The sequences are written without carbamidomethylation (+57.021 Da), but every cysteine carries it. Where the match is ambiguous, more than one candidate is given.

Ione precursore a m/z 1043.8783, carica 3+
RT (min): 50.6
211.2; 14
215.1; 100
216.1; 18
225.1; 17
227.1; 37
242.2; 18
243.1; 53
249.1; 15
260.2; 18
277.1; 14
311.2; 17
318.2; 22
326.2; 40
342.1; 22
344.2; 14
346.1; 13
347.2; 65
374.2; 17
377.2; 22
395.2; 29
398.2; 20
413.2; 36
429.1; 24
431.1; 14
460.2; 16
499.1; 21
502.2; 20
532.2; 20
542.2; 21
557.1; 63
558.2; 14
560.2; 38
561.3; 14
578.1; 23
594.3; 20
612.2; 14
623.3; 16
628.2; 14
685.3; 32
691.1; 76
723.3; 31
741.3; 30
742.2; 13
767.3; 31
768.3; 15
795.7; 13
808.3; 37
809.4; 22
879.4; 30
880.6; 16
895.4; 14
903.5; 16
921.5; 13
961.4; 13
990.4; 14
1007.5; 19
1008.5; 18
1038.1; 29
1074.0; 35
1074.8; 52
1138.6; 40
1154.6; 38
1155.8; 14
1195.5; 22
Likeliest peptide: EITSFYLKPEDSKPLPEFQAGQYISIK isolated at M+1, 0.80
Annotated peaks:
y2 +IK 260.2
y3 +S 347.2
y4 +I 460.2
y5 +Y 623.3
y7 +GQ 808.3
y8 +A 879.4
y9 +Q 1007.5
y10 +F 1154.6
y12^2 +PE 691.1
y14^2 +PL 795.7
y16^2 +SK 903.5
y17^2 +D 961.4
y19^2 +PE 1074.0
b2 +EI 243.1
b3 +T 344.2
b4 +S 431.1
b6 +FY 741.3
y9-NH3 990.4
b2-H2O 225.1
b6-H2O 723.3
a2 215.1
b6 iso1 742.2
y7 iso1 809.4
y8 iso1 880.6
y10 iso1 1155.8

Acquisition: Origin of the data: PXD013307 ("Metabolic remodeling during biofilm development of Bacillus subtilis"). The sample originates from Bacillus subtilis subsp. subtilis NCIB 3610 = ATCC 6051 = DSM 10. Peptides were generated by digestion with trypsin. Precursor fragmentation: HCD. Fragments were measured at unit resolution, so match them within 0.5 m/z.